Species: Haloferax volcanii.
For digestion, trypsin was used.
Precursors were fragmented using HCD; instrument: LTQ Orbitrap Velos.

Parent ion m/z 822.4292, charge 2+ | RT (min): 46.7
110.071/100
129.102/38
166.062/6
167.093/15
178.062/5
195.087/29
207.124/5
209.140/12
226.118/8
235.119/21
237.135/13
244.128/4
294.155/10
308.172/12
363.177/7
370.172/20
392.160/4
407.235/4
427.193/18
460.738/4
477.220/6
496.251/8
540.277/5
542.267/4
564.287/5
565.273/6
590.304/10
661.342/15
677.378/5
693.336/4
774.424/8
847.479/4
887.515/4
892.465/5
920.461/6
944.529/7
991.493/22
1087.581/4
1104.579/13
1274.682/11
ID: SDKPHQNLAIIGHVD
P(correct): 99%
Modified residues: none; Theoretical neutral mass: 1642.8427 Da; Matched intensity: 78%; Bond coverage: 7 of 14; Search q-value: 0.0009; Measured neutral mass: 1642.844 Da; Residues whose order the peaks leave open: S1-H5, N7-L8, H13-D15
Annotation:
y3: 370.17
y4: 427.19
y5: 540.28
b5: 565.27
b6: 693.34
b8: 920.46
b9: 991.49
b9 2+: 496.25
b10: 1104.58
b12: 1274.68
a8: 892.47
int GH-CO: 167.09
int GH: 195.09
int PH-CO: 207.12
int HV-CO: 209.14
int PH: 235.12
int HV: 237.14
int DK: 244.13
int GHV: 294.16
int IGH: 308.17
int PHQ: 363.18
int PHQN: 477.22
int PHQNL: 590.30
int PHQNLA: 661.34
H immonium: 110.07